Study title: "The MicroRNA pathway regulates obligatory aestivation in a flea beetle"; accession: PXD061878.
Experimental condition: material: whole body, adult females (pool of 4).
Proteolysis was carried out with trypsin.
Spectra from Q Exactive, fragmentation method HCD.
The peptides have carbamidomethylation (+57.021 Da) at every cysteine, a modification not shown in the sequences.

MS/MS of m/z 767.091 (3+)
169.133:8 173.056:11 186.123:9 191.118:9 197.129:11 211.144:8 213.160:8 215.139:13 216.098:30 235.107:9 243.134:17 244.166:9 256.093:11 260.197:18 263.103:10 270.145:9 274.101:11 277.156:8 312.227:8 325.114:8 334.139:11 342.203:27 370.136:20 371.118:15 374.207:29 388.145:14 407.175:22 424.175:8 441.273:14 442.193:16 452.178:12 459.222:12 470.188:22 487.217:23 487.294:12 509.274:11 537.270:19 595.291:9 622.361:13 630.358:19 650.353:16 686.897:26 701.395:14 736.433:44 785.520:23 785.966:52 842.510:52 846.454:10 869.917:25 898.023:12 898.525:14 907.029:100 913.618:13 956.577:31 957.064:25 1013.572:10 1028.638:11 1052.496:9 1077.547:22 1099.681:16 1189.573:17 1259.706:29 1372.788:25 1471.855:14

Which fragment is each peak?
- 260.197: y2
- 785.520: y7
- 913.618: y8
- 1028.638: y9
- 1099.681: y10
- 1259.706: y11
- 630.358: y11^2+
- 1372.788: y12
- 686.897: y12^2+
- 1471.855: y13
- 736.433: y13^2+
- 785.966: y14^2+
- 842.510: y15^2+
- 907.029: y16^2+
- 956.577: y17^2+
- 173.056: b2
- 274.101: b3
- 388.145: b4
- 487.217: b5
- 898.023: y16-18^2+
- 898.525: y16-17^2+
- 256.093: b3-18
- 370.136: b4-18
- 371.118: b4-17
- 470.188: b5-17
- 459.222: a5
- 197.129: int TL-18
- 213.160: int LV
- 215.139: int TL
- 216.098: int TN
- 243.134: int EL
- 312.227: int LVV
- 342.203: int VEL
- 441.273: int VELV

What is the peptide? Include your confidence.
GDTNVELVVLCADKPTLTLLK
Chance of being right: 99%

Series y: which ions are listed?
y2, y7, y8, y9, y10, y11, y12, y13, y14, y15, y16 and y17.

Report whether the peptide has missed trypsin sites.
None present.